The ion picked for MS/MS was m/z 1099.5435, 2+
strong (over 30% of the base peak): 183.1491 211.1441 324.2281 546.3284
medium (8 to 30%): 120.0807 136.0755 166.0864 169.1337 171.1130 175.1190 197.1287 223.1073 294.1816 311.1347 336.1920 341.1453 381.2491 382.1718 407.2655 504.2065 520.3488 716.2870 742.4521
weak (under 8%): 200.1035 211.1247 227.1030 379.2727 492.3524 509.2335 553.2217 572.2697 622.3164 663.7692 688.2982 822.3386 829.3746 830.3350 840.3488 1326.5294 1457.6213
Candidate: QAQADNPDPENYIPVPIIGF
How sure: 0.90
Formula: C100H148N24O32; Monoisotopic mass: 2197.0691 Da; Error: +1.5 ppm; Matched intensity: 54%; Bonds covered: 7 of 19; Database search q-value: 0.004; Measured neutral mass: 2197.072 Da; Specificity: one end was not made by the enzyme
Fragment assignments:
546.3284,y5
324.2281,internal PII
336.1920,y3
407.2655,internal IPVP
504.2065,internal PENY
716.2870,internal PDPENY
166.0864,y1
294.1816,internal PVP
311.1347,b3-17
341.1453,internal PEN
742.4521,y7
136.0755,imm(Y)
223.1073,y2
120.0807,imm(F)
381.2491,internal PIIG
520.3488,internal PVPII
382.1718,b4-17
553.2217,internal PDPEN
1326.5294,b12-17
840.3488,b8
200.1035,b2
822.3386,b8-18

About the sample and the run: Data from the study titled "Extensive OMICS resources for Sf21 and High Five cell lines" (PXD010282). The study's record names Spodoptera frugiperda and Trichoplusia ni. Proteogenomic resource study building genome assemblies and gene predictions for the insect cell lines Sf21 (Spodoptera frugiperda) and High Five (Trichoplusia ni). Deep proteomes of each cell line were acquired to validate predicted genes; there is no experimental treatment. The sample: strain: Sf21; material: cells; extract: tryptic peptides, high pH reversed-phase prefractionated; method: MaxQuant Andromeda peak list, HCD FTMS. Digestion was done with trypsin. The peak lists were processed by MaxQuant, which moves fragments of known charge to their 1+ m/z.